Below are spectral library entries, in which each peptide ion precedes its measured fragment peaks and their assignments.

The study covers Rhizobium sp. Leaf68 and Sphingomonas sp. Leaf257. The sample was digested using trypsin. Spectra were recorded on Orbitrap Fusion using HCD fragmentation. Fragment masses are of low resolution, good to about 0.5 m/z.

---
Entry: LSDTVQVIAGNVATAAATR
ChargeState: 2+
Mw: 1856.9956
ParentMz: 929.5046
peak_mz: [129.16, 175.06, 185.11, 186.03, 201.08, 215.09, 228.12, 257.09, 261.07, 269.00, 286.09, 298.18, 303.19, 318.11, 341.12, 342.32, 348.01, 369.24, 370.12, 385.24, 399.20, 417.23, 449.10, 466.27, 489.20, 496.25, 498.20, 509.20, 516.31, 523.46, 525.43, 530.38, 590.33, 612.18, 644.43, 656.70, 661.41, 676.90, 698.58, 706.42, 715.48, 726.40, 743.45, 744.47, 755.47, 760.44, 811.46, 833.96, 841.32, 875.62, 881.68, 889.56, 899.07, 921.15, 931.70, 932.62, 933.63, 943.44, 995.86, 1002.51, 1003.49, 1004.34, 1115.73, 1116.60]
I: [13, 33, 11, 22, 11, 11, 12, 22, 16, 10, 23, 12, 11, 35, 11, 11, 14, 100, 27, 24, 18, 20, 32, 11, 14, 11, 19, 13, 14, 13, 13, 12, 15, 13, 15, 40, 17, 14, 12, 12, 12, 18, 13, 11, 11, 12, 11, 11, 11, 12, 14, 11, 12, 17, 39, 25, 11, 12, 15, 46, 17, 15, 22, 13]
annotation: [null, "y1", null, null, "b2", null, null, null, null, null, null, "b3-18", null, null, null, null, null, null, null, null, "b4-18", "b4", null, "y10(2+)", "y5", null, "b5-18", null, "b5", null, null, null, "y6", null, "b6", null, "y7", null, null, null, "a7", "b7-17", "b7", null, null, "y8", null, null, null, null, null, null, null, null, "y10", "y10 isotope", null, null, null, "y11", "y11 isotope", null, "y12", "y12 isotope"]
Match confidence: near certain

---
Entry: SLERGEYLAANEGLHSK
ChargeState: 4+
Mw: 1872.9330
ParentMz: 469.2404
peak_mz: [115.06, 129.13, 136.09, 143.09, 157.07, 173.15, 185.17, 186.15, 187.17, 201.19, 216.19, 225.12, 234.14, 249.12, 304.34, 326.55, 353.20, 360.52, 361.25, 371.25, 374.87, 384.27, 392.81, 395.31, 396.31, 404.27, 409.33, 419.07, 419.80, 428.27, 429.30, 444.25, 455.24, 460.85, 463.67, 472.19, 489.40, 506.27, 541.34, 542.30, 607.30, 635.35, 636.29, 644.33, 652.36, 670.40, 672.37, 673.37, 680.28, 720.40, 722.39, 723.42, 748.38, 749.39, 767.40, 784.45, 785.36, 807.37, 819.45, 820.38, 835.43, 836.45, 855.49, 926.46]
I: [14, 10, 45, 11, 10, 100, 10, 11, 39, 16, 8, 8, 14, 10, 8, 11, 12, 9, 7, 19, 14, 8, 20, 14, 8, 23, 10, 7, 13, 21, 7, 8, 10, 10, 21, 19, 10, 8, 44, 9, 9, 30, 7, 12, 15, 23, 44, 11, 9, 10, 13, 15, 21, 9, 10, 27, 8, 10, 16, 7, 44, 11, 19, 11]
annotation: [null, "y1-18", "imm Y", null, null, "a2", null, "y3(2+)", null, "b2", "y2-18", null, "y2", null, null, null, "y3-18", null, null, "y3", null, null, "y7(2+)", null, null, null, null, null, null, "y8(2+)", null, null, null, null, "y9(2+) or y13(3+)", null, null, null, "y5", "y5 isotope", null, null, null, null, "y6-18", "y6", "b6", "b6 isotope", null, null, null, null, null, null, "y7-17", "y7", "y7 isotope", null, null, null, "b7", "b7 isotope", "y8", "y9"]
Match confidence: near certain

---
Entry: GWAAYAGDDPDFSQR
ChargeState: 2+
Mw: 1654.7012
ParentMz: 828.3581
peak_mz: [129.08, 130.11, 136.09, 159.09, 175.12, 185.11, 187.18, 198.12, 199.13, 207.09, 216.13, 235.11, 244.13, 245.06, 270.11, 284.14, 306.15, 315.14, 316.12, 341.13, 386.16, 390.19, 407.12, 412.12, 433.13, 434.20, 447.19, 478.12, 504.28, 518.32, 521.28, 522.32, 537.31, 538.42, 549.28, 575.28, 592.33, 593.38, 620.31, 621.43, 625.84, 661.20, 688.54, 709.56, 720.54, 739.42, 749.37, 750.38, 751.44, 771.37, 807.63, 810.09, 811.05, 814.54, 820.49, 822.71, 823.48, 864.51, 865.56, 970.61, 1036.50, 1037.52, 1107.57, 1108.54]
I: [14, 18, 22, 10, 18, 13, 12, 18, 12, 11, 20, 13, 63, 16, 11, 15, 10, 100, 19, 13, 43, 15, 10, 10, 20, 15, 10, 10, 27, 11, 18, 18, 25, 10, 21, 12, 13, 11, 17, 12, 13, 10, 10, 11, 13, 10, 91, 30, 11, 11, 22, 13, 20, 15, 13, 15, 11, 15, 11, 11, 38, 23, 23, 15]
annotation: [null, null, "imm Y", "imm W", "y1", null, null, null, null, null, "a2", null, "b2", null, null, null, null, "b3", null, null, "b4", "y3", null, null, null, null, null, null, null, null, "a5", null, "y4", "y4 isotope", "b5", null, "a6", null, "b6", null, null, null, null, null, null, null, "y6", "y6 isotope", null, null, null, null, null, null, null, null, null, "y7", "y7 isotope", null, "y9", "y9 isotope", "y10", "y10 isotope"]
Match confidence: near certain

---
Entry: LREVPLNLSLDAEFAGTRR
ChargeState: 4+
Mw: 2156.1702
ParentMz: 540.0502
peak_mz: [120.12, 129.09, 173.08, 175.11, 183.15, 187.15, 188.14, 200.15, 201.09, 215.16, 235.47, 248.83, 274.23, 284.30, 298.28, 325.19, 340.94, 354.21, 397.75, 399.16, 405.33, 411.84, 418.95, 454.41, 455.37, 459.90, 468.38, 470.29, 472.27, 480.42, 489.38, 498.34, 499.28, 503.12, 511.94, 516.28, 533.36, 568.52, 569.72, 602.66, 612.02, 613.30, 659.62, 661.42, 664.46, 668.58, 669.46, 680.43, 690.35, 691.36, 707.62, 708.44, 709.44, 717.09, 725.58, 726.46, 751.45, 752.41, 782.56, 819.39, 822.54, 823.51, 864.53, 865.52]
I: [7, 6, 7, 10, 6, 34, 4, 6, 6, 15, 7, 4, 4, 10, 22, 4, 8, 10, 6, 5, 6, 8, 6, 53, 3, 3, 5, 6, 4, 5, 4, 33, 9, 5, 40, 6, 5, 46, 4, 3, 100, 5, 5, 3, 4, 32, 4, 8, 4, 4, 4, 14, 10, 8, 30, 7, 11, 8, 4, 3, 22, 9, 13, 16]
annotation: ["imm F", null, null, "y1", null, null, null, null, null, null, null, null, null, null, "b5(2+)", null, null, "y6(2+)", null, "b3", null, "b7(2+)", null, "y8(2+)", null, null, null, null, "y4-17", null, "y4", "b4", "b4 isotope", null, "y9(2+) or b9(2+)", null, null, "y10(2+) or b10(2+)", null, null, "y11(2+)", null, null, "b12(2+)", null, "y12(2+)", null, "a6", null, null, null, "b6", null, "b13-18(2+) or y13-17(2+)", "y13(2+)", null, null, null, null, "y7-17", "b7", "b7 isotope", null, null]
Match confidence: near certain

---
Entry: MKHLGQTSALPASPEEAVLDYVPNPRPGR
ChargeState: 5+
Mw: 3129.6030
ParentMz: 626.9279
peak_mz: [136.07, 169.11, 185.14, 199.05, 227.11, 238.16, 256.18, 279.09, 299.15, 300.08, 328.17, 329.19, 356.12, 388.79, 392.24, 397.39, 398.16, 427.20, 446.91, 463.24, 477.89, 481.95, 485.72, 488.19, 528.49, 529.44, 534.42, 582.39, 583.35, 585.80, 586.43, 603.58, 604.42, 611.32, 618.48, 637.34, 642.52, 643.31, 644.17, 647.50, 653.07, 662.00, 663.01, 682.38, 691.81, 692.47, 711.19, 727.60, 728.42, 775.22, 776.27, 777.18, 792.12, 793.40, 794.53, 839.57, 856.63, 857.64, 875.30, 876.10, 905.04, 905.74, 1067.62, 1068.54]
I: [17, 6, 6, 6, 14, 5, 7, 6, 8, 5, 4, 5, 15, 5, 4, 43, 4, 7, 16, 5, 7, 4, 4, 4, 81, 9, 16, 7, 5, 39, 41, 6, 4, 5, 10, 5, 100, 17, 4, 6, 14, 27, 7, 7, 19, 15, 5, 15, 5, 14, 19, 4, 14, 14, 6, 14, 5, 4, 15, 4, 4, 5, 9, 4]
annotation: ["imm Y", null, null, null, null, null, null, null, null, null, null, "y3", null, null, null, "b3 or y7(2+)", null, null, "y8(2+)", null, "b9(2+)", null, null, null, "y14(3+) or y9(2+)", null, "b10(2+)", "y5", null, "y10(2+)", null, null, null, null, "b12(2+)", null, "y11(2+)", null, null, null, null, "b13(2+)", null, null, "y12(2+)", null, null, "y13(2+)", null, "b15(2+)", null, null, "y14(2+)", "y7", "y7 isotope", "b16(2+)", "y15(2+)", null, "b17(2+)", null, "y16(2+)", null, "b10", "b10 isotope"]
Match confidence: near certain

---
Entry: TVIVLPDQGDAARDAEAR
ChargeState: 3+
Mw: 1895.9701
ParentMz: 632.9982
peak_mz: [120.05, 129.08, 157.08, 173.16, 175.12, 185.15, 201.18, 213.15, 246.20, 276.15, 296.24, 314.22, 385.25, 395.29, 413.30, 430.36, 446.26, 447.31, 457.97, 460.34, 487.12, 495.66, 502.58, 508.28, 516.34, 517.47, 523.50, 526.44, 533.00, 560.26, 561.41, 571.58, 576.04, 580.40, 584.07, 588.34, 611.06, 612.04, 615.16, 616.13, 618.08, 623.91, 625.02, 626.54, 637.95, 669.03, 677.63, 686.44, 687.37, 700.56, 707.40, 712.42, 734.44, 741.40, 743.08, 744.18, 751.59, 792.63, 810.35, 820.37, 849.09, 850.34, 859.51, 1047.50]
I: [8, 8, 4, 40, 9, 10, 30, 13, 15, 5, 3, 22, 4, 5, 11, 11, 9, 3, 11, 4, 5, 9, 3, 4, 4, 4, 3, 4, 4, 3, 4, 9, 3, 39, 4, 5, 6, 3, 5, 3, 7, 11, 4, 11, 7, 4, 7, 100, 7, 3, 4, 4, 5, 5, 56, 4, 6, 48, 3, 4, 62, 3, 4, 4]
annotation: [null, null, "y1-18", "a2", "y1", null, "b2", null, "y2", null, "b3-18", "b3", "a4", "b4-18", "b4", "y8(2+)", "y4", "y4 isotope", "y13(3+)", null, null, "y14(3+)", null, null, "y10(2+)", null, null, "b5", null, null, "y5", "y11-18(2+)", null, "y11(2+)", null, null, null, null, null, null, null, null, null, null, "y12(2+)", "b13(2+)", null, "y13(2+)", null, null, null, null, null, null, "y14(2+)", null, null, "y15(2+)", null, null, "y16(2+)", null, "y8", null]
Match confidence: near certain